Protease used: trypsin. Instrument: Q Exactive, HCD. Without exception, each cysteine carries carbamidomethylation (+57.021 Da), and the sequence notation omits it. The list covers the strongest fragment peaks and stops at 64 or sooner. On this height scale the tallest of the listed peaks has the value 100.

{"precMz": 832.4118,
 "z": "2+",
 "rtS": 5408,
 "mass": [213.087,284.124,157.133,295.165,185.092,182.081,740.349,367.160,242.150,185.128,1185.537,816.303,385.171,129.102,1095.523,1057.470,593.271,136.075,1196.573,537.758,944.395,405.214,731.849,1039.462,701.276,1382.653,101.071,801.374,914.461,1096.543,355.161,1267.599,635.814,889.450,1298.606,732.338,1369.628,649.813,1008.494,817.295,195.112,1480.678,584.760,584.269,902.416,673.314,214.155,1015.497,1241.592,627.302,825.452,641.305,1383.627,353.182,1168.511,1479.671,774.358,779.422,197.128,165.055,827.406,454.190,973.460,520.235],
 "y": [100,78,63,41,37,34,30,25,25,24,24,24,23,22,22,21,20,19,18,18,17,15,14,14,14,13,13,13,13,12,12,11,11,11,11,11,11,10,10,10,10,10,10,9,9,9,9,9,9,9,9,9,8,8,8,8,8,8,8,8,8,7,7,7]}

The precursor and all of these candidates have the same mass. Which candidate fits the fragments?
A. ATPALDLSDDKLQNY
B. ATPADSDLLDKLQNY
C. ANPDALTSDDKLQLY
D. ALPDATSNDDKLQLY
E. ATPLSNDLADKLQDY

Answer: D (ALPDATSNDDKLQLY). Count of matched b and y ions: 2 for A, 1 for B, 4 for C, 12 for D and 2 for E.

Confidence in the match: firm
What each peak is: {"182.081": "y1", "295.165": "y2", "779.422": "y6", "1008.494": "y8", "1095.523": "y9", "1196.573": "y10", "1267.599": "y11", "1382.653": "y12", "1479.671": "y13", "740.349": "y13(2+)", "185.128": "b2", "1241.592": "b12", "1369.628": "b13", "405.214": "y3-H2O", "731.849": "y13-NH3(2+)", "157.133": "a2", "284.124": "int(PDA)", "385.171": "int(PDAT)", "101.071": "immonium Q", "136.075": "immonium Y", "1480.678": "y13 M+1"}